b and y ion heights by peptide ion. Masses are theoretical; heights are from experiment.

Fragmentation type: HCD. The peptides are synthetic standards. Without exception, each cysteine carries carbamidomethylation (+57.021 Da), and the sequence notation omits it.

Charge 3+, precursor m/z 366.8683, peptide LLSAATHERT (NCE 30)
120.066 : 0.04 y1
227.175 : 0.24 b2
271.638 : 0.89 y4++
276.167 : 0.27 y2
322.162 : 0.75 y5++
357.680 : 0.79 y6++
393.199 : 0.60 y7++
405.209 : 0.59 y3
436.715 : 1.00 y8++
493.257 : 0.11 y9++
542.268 : 0.93 y4
643.316 : 0.74 y5
714.353 : 0.77 y6
785.390 : 0.27 y7
872.422 : 0.22 y8

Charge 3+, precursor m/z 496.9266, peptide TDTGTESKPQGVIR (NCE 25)
175.119 : 0.01 y1
217.082 : 0.34 b2
318.130 : 0.06 b3
335.206 : 0.05 y6++
375.151 : 0.02 b4
399.253 : 0.02 y7++
442.769 : 0.12 y8++
444.293 : 0.02 y4
507.291 : 0.12 y9++
557.814 : 0.22 y10++
572.352 : 0.01 y5
586.325 : 0.52 y11++
636.849 : 1.00 y12++
669.404 : 0.17 y6
694.362 : 0.17 y13++
797.499 : 0.02 y7
884.531 : 0.02 y8

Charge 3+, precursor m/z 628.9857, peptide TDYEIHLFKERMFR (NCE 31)
217.082 : 0.47 b2
227.118 : 0.02 y3++
380.145 : 0.13 b3
507.271 : 0.08 y7++
509.188 : 0.13 b4
563.813 : 0.16 y8++
622.272 : 0.03 b5
632.343 : 0.70 y9++
688.885 : 0.81 y10++
753.406 : 0.81 y11++
834.938 : 1.00 y12++
892.451 : 0.32 y13++

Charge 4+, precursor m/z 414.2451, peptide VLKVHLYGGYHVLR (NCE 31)
175.119 : 0.35 y1
213.160 : 0.16 b2
262.669 : 0.74 y4++
288.203 : 0.50 y2
341.255 : 0.19 b3
344.200 : 0.10 y5++
345.737 : 0.01 b6++
372.711 : 0.15 y6++
387.271 : 1.00 y3
401.222 : 0.62 y7++
405.552 : 0.98 y10+++
438.575 : 0.32 y11+++
440.323 : 0.04 b4
481.274 : 0.93 y12+++
482.754 : 0.83 y8++
484.290 : 0.04 b9++
518.968 : 0.90 y13+++
524.330 : 0.54 y4
539.296 : 0.39 y9++
565.821 : 0.01 b10++
577.382 : 0.12 b5
607.825 : 0.88 y10++
634.351 : 0.03 b11++
657.359 : 0.32 y11++
687.394 : 0.06 y5
690.466 : 0.02 b6
721.407 : 0.07 y12++
744.415 : 0.12 y6
801.437 : 0.55 y7
964.500 : 0.62 y8
967.572 : 0.03 b9
1077.584 : 0.29 y9

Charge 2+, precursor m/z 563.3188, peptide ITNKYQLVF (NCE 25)
166.086 : 0.42 y1
215.139 : 0.14 b2
265.155 : 0.27 y2
374.703 : 0.14 b6++
378.239 : 0.02 y3
431.245 : 0.39 b7++
457.277 : 0.03 b4
480.779 : 0.17 b8++
506.297 : 0.01 y4
620.340 : 0.03 b5
748.399 : 0.35 b6
797.456 : 0.04 y6
861.483 : 1.00 b7
911.499 : 0.26 y7
960.551 : 0.34 b8
1012.546 : 0.16 y8

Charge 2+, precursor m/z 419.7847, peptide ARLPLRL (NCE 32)
132.102 : 0.12 y1
228.146 : 0.24 b2
249.674 : 0.06 y4++
341.230 : 0.29 b3
354.237 : 0.24 b6++
498.340 : 1.00 y4
551.366 : 0.41 b5
611.424 : 0.59 y5

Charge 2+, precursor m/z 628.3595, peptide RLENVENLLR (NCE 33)
175.119 : 1.00 y1
270.192 : 0.04 b2
288.203 : 0.10 y2
399.235 : 0.19 b3
428.220 : 0.04 b7++
513.278 : 0.09 b4
515.330 : 0.27 y4
612.346 : 0.16 b5
644.373 : 0.14 y5
741.389 : 0.44 b6
743.441 : 0.10 y6
855.432 : 0.48 b7
857.484 : 0.28 y7
968.516 : 0.43 b8
986.527 : 0.28 y8
1081.600 : 0.35 b9
1099.611 : 0.33 y9

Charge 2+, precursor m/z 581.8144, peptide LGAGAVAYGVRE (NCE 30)
171.113 : 0.36 b2
242.150 : 0.11 b3
299.171 : 0.14 b4
304.162 : 0.06 y2
370.208 : 0.22 b5
397.214 : 0.01 y7++
403.230 : 0.03 y3
460.251 : 0.27 y4
469.277 : 0.09 b6
540.314 : 0.03 b7
623.315 : 0.43 y5
694.352 : 1.00 y6
793.420 : 0.60 y7
864.457 : 0.15 y8
921.479 : 0.31 y9
992.516 : 0.11 y10
1049.537 : 0.23 y11